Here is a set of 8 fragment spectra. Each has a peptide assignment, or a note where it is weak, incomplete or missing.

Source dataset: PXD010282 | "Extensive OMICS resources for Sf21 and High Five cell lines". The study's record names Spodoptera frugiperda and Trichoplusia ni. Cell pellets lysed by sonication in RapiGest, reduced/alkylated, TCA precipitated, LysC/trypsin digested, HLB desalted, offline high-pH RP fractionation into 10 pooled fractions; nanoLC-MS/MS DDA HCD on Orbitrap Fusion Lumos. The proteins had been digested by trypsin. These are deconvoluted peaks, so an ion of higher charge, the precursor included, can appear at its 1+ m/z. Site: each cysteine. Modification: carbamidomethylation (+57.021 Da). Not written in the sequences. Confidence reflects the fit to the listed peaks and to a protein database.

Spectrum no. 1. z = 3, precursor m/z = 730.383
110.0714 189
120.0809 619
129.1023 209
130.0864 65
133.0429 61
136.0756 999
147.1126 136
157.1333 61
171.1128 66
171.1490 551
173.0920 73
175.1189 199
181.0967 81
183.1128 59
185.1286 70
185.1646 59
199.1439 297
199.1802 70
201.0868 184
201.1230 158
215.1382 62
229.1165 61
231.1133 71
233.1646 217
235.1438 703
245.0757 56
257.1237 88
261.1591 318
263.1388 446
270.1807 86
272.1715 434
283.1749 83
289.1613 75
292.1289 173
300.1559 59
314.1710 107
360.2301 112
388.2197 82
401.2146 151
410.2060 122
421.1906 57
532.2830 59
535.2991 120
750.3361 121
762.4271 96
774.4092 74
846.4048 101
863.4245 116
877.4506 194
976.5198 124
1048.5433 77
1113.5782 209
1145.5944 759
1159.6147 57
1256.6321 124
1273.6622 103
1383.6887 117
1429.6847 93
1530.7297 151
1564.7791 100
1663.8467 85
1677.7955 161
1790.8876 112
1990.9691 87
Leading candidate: YVFLVYQQPGKLSFDEPR with an M+3 precursor (high, 99%)
Mods: none
Identified fragments: {"Imm-F": 120.0809, "Imm-Y": 136.0756, "y1": 175.1189, "int(LS-H2O)": 183.1128, "int(LS)": 201.1230, "int(FL-CO)": 233.1646, "a2": 235.1438, "int(DE)": 245.0757, "int(QQ)": 257.1237, "int(FL)": 261.1591, "b2": 263.1388, "y2": 272.1715, "int(PGK)": 283.1749, "int(YQ)": 292.1289, "int(VFL)": 360.2301, "y3": 401.2146, "b3": 410.2060, "y6": 750.3361, "y7-NH3": 846.4048, "y7": 863.4245, "y9": 1048.5433, "y10": 1145.5944, "y11-NH3": 1256.6321, "y11": 1273.6622, "y12-H2O": 1383.6887, "y13": 1564.7791, "y14": 1663.8467}

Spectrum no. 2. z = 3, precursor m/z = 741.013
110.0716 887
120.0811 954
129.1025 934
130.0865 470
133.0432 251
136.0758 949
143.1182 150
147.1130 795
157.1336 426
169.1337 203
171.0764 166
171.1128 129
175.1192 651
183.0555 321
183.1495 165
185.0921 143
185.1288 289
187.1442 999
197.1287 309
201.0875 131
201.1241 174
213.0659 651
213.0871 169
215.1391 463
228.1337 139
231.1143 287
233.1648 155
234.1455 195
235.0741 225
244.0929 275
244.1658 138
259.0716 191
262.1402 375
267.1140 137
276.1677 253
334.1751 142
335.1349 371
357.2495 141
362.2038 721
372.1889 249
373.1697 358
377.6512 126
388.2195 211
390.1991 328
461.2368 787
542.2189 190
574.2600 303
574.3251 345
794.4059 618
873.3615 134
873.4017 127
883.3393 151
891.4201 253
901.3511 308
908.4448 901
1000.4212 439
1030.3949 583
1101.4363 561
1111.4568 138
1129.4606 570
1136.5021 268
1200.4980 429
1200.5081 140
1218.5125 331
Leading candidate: VPAHW(diox)M(ox)TEEAINGYLAQDK (medium, 80%)
Identified fragments: {"Imm-H": 110.0716, "y1-H2O": 129.1025, "y1-NH3": 130.0865, "Imm-Y": 136.0758, "y1": 147.1130, "int(AI-CO)": 157.1336, "a2": 169.1337, "int(AI)": 185.1288, "b2": 197.1287, "int(EA)": 201.0875, "int(IN)": 228.1337, "int(QD)": 244.0929, "y2": 262.1402, "int(GYL)": 334.1751, "int(NGY)": 335.1349, "y3-H2O": 372.1889, "y3-NH3": 373.1697, "y3": 390.1991, "y4": 461.2368, "y5": 574.3251, "y7": 794.4059, "y8-NH3": 891.4201, "y8": 908.4448, "b8": 1000.4212, "b9-H2O": 1111.4568, "b9": 1129.4606, "b10-CH4SO": 1136.5021, "b10": 1200.4980}

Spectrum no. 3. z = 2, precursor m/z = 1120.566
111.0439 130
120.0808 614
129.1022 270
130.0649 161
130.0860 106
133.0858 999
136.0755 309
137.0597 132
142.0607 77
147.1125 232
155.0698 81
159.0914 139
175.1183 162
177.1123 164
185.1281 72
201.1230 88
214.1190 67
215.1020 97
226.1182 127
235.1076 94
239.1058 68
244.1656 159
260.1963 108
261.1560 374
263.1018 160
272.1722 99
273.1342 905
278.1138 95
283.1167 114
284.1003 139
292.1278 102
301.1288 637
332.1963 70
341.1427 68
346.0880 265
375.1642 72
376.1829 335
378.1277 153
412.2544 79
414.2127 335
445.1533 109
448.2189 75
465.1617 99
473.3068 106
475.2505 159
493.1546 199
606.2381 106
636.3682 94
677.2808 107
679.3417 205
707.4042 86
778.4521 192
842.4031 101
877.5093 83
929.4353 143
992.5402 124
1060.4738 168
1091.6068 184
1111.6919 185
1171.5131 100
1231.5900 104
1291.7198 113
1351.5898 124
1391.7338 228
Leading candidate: NWIN(deam)GSEFSIVDVAAYNVIK (fairly high, 90%)
Mods: deamidation on N4
Identified fragments: {"Imm-F": 120.0808, "y1-H2O": 129.1022, "y1-NH3": 130.0860, "Imm-Y": 136.0755, "y1": 147.1125, "Imm-W": 159.0914, "y2": 260.1963, "a2": 273.1342, "b2-H2O": 283.1167, "b2-NH3": 284.1003, "b2": 301.1288, "b3": 414.2127, "int(AYNV)": 448.2189, "y4": 473.3068, "y5": 636.3682, "y6": 707.4042, "y8": 877.5093, "y9": 992.5402, "y10": 1091.6068, "y12": 1291.7198}

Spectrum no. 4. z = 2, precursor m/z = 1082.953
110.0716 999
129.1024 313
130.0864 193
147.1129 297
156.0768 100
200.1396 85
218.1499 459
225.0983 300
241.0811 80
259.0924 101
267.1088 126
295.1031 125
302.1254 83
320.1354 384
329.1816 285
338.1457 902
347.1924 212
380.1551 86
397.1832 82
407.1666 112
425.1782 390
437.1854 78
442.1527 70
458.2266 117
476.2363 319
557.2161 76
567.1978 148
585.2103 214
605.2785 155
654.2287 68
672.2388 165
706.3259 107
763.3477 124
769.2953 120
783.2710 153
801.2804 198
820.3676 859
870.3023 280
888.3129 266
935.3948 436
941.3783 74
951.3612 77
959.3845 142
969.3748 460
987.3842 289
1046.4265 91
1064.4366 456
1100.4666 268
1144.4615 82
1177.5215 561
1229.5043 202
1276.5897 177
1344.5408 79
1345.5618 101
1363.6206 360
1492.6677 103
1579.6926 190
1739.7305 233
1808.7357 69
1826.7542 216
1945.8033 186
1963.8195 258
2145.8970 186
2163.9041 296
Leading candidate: AEHSCSESVLEDGGTEEEAK with an M+1 precursor (high, 99%)
Mods: only the fixed ones
Identified fragments: {"Imm-H": 110.0716, "y1-H2O": 129.1024, "y1-NH3": 130.0864, "y1": 147.1129, "y2-H2O": 200.1396, "y2": 218.1499, "int(HS)": 225.0983, "int(EE-H2O)": 241.0811, "int(EE)": 259.0924, "int(EH)": 267.1088, "b3-H2O": 320.1354, "y3-H2O": 329.1816, "b3": 338.1457, "y3": 347.1924, "a4": 397.1832, "b4-H2O": 407.1666, "b4": 425.1782, "y4-H2O": 458.2266, "y4": 476.2363, "a5": 557.2161, "b5-H2O": 567.1978, "b5": 585.2103, "y5": 605.2785, "b6-H2O": 654.2287, "b6": 672.2388, "y6": 706.3259, "y7": 763.3477, "b7-H2O": 783.2710, "b7": 801.2804, "y8": 820.3676, "b8-H2O": 870.3023, "b8": 888.3129, "y9": 935.3948, "a9": 959.3845, "b9-H2O": 969.3748, "b9": 987.3842, "y10-H2O": 1046.4265, "y10": 1064.4366, "b10": 1100.4666, "y11": 1177.5215, "b11": 1229.5043, "y12": 1276.5897, "b12": 1344.5408, "y13": 1363.6206, "y14": 1492.6677, "y15": 1579.6926, "y16": 1739.7305, "y17-H2O": 1808.7357, "y17": 1826.7542, "y18-H2O": 1945.8033, "y18": 1963.8195, "precursor": 2163.9041}

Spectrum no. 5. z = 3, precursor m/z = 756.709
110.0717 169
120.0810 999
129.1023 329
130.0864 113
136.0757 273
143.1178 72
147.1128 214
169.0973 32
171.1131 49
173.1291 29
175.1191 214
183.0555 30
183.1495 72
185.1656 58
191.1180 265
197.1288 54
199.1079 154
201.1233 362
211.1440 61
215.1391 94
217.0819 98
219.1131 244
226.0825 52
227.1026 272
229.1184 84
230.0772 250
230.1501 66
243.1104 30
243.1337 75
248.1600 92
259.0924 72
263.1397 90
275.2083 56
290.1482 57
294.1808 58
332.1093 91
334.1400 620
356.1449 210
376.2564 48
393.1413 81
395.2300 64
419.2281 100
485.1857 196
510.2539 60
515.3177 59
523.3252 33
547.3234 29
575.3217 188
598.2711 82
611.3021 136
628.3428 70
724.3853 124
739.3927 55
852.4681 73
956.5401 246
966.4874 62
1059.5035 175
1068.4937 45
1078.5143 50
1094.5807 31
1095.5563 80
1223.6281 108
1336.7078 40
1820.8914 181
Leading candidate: no confident match

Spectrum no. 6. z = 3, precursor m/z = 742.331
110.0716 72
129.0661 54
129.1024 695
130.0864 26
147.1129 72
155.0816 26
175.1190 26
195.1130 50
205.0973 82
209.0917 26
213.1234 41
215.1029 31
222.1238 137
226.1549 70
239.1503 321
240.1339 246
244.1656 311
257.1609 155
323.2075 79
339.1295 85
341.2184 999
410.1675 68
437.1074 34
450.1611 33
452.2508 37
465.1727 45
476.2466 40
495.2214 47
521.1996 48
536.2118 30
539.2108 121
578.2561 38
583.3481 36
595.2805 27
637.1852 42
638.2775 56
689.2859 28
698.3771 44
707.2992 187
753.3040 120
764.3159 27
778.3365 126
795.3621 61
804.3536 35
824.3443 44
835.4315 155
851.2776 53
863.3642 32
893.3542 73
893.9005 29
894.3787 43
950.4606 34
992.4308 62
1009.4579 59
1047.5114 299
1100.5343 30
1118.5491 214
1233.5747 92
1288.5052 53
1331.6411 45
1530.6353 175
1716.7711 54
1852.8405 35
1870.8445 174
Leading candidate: KQPGS(ph)DAEVDAPDHDLEPPK (fairly high, 95%)
Mods: phosphorylation on S5
Identified fragments: {"Imm-H": 110.0716, "y1-H2O": 129.1024, "y1-NH3": 130.0864, "y1": 147.1129, "int(PG)": 155.0816, "int(PP)": 195.1130, "int(VD)": 215.1029, "y2-H2O": 226.1549, "b2-H2O": 239.1503, "b2-NH3": 240.1339, "y2": 244.1656, "b2": 257.1609, "y3-H2O": 323.2075, "y3": 341.2184, "int(PGS(ph)D)": 437.1074, "y4-H2O": 452.2508, "int(PDHD)": 465.1727, "int(HDLE)": 495.2214, "int(PDHDL)": 578.2561, "y5": 583.3481, "b6-H3PO4": 595.2805, "int(PGS(ph)DAE)": 637.1852, "y6": 698.3771, "int(PDHDLE)": 707.2992, "b14++": 764.3159, "b8-H3PO4": 795.3621, "y7": 835.4315, "b17-H3PO4++": 893.9005, "y8": 950.4606, "b10-H3PO4": 1009.4579, "y9": 1047.5114, "y10-H2O": 1100.5343, "y10": 1118.5491, "y11": 1233.5747, "y16-H3PO4": 1716.7711, "y18-H3PO4": 1870.8445}

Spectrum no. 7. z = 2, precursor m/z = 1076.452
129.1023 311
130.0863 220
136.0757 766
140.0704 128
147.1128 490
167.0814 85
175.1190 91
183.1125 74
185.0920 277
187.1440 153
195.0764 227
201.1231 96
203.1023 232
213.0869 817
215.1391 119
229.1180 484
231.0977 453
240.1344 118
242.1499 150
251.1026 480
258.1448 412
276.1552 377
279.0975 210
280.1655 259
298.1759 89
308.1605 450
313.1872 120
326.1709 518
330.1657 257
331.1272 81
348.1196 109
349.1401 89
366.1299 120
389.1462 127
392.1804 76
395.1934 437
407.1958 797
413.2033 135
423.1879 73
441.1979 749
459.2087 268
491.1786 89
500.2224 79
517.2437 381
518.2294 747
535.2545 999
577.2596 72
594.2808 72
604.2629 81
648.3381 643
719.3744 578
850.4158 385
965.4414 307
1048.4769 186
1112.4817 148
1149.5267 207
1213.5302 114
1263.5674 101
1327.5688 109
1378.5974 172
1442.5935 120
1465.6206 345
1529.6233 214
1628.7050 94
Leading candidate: ETLDYSDNTM(ox)DMAIQMEK with an M+1 precursor (high, 99%)
Mods: oxidation on M10
Identified fragments: {"y1-H2O": 129.1023, "y1-NH3": 130.0863, "Imm-Y": 136.0757, "y1": 147.1128, "int(TL-CO)": 187.1440, "int(LD-CO)": 201.1231, "a2": 203.1023, "b2-H2O": 213.0869, "int(TL)": 215.1391, "int(LD)": 229.1180, "b2": 231.0977, "int(IQ)": 242.1499, "int(YS)": 251.1026, "y2-H2O": 258.1448, "y2": 276.1552, "int(DY)": 279.0975, "int(AIQ)": 313.1872, "b3-H2O": 326.1709, "int(TLD)": 330.1657, "int(DNT)": 331.1272, "int(DYS-H2O)": 348.1196, "int(DYS)": 366.1299, "int(QME)": 389.1462, "int(LDY)": 392.1804, "y3": 407.1958, "b4-H2O": 441.1979, "b4": 459.2087, "y4-H2O": 517.2437, "y4-NH3": 518.2294, "y4": 535.2545, "b5-H2O": 604.2629, "y5": 648.3381, "y6": 719.3744, "y7": 850.4158, "y8": 965.4414, "y9-CH4SO": 1048.4769, "y9": 1112.4817, "y10-CH4SO": 1149.5267, "y10": 1213.5302, "y11-CH4SO": 1263.5674, "y11": 1327.5688, "y12-CH4SO": 1378.5974, "y12": 1442.5935, "y13-CH4SO": 1465.6206, "y13": 1529.6233}

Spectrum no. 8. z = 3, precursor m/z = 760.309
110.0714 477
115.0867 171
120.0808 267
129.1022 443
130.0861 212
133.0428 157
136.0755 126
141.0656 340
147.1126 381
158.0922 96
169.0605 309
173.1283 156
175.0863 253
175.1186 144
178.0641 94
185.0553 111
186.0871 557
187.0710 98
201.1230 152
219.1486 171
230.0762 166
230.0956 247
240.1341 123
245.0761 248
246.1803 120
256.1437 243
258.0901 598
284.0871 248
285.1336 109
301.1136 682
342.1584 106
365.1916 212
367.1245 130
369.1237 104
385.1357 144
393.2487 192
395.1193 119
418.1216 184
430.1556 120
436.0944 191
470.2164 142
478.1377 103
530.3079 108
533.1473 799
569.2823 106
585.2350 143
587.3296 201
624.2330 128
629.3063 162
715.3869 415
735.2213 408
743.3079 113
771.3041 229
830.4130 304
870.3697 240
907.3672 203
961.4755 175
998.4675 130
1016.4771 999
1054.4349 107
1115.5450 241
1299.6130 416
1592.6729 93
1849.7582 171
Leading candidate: ANDEPCCDW(ox)VGEDGAGHFVK (medium, 70%)
Identified fragments: {"Imm-H": 110.0714, "Imm-F": 120.0808, "y1-H2O": 129.1022, "y1-NH3": 130.0861, "Imm-C(cam)": 133.0428, "y1": 147.1126, "a2": 158.0922, "b2-NH3": 169.0605, "b2": 186.0871, "int(GE)": 187.0710, "int(ND)": 230.0762, "int(PC-CO)": 230.0956, "int(DE)": 245.0761, "y2": 246.1803, "int(PC)": 258.0901, "b3-NH3": 284.0871, "int(HF)": 285.1336, "b3": 301.1136, "y3": 393.2487, "int(PCC)": 418.1216, "b4": 430.1556, "int(CCD)": 436.0944, "int(CDW(ox))": 478.1377, "y4": 530.3079, "int(PCCD)": 533.1473, "y5": 587.3296, "y7": 715.3869, "int(PCCDW(ox))": 735.2213, "y8": 830.4130, "y10-H2O": 998.4675, "y10": 1016.4771, "y11": 1115.5450, "y12-H2O": 1299.6130, "y14": 1592.6729, "y16": 1849.7582}